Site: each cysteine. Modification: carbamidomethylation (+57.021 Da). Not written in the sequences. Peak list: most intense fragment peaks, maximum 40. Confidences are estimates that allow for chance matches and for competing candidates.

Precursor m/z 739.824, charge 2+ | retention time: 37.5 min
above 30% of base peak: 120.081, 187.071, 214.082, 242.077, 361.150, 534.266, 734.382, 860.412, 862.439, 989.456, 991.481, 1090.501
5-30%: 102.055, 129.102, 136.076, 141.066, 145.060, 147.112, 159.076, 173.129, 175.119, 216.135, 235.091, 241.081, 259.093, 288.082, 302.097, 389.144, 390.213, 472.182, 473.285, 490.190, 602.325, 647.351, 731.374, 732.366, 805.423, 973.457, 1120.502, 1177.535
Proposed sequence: ADN(deam)GEEGASLGSGWK
Probability: 99%
Molecular formula: C61H91N17O26 | Calculated monoisotopic mass: 1477.6321 Da | Share of listed intensity explained: 36% | Source protein: F-box/LRR-repeat protein 19 (FBXL19, Q6PCT2) | Measured neutral mass: 1477.633 Da | Order taken from the database: A1-D2, G4-E5, G11-S12, G13-W14
Peak annotations:
862.44  y9
734.38  y7
991.48  y10
534.27  y5
187.07  b2
302.10  b3
147.11  y1
647.35  y6
129.10  y1-18
805.42  y8
102.06  imm. E
1177.54  y12
159.08  a2
390.21  y3
288.08  int. DN(deam)G

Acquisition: Sampled organism(s): Homo sapiens. Sample details: strain: LoVo. Protease: trypsin. The fragments were produced by HCD.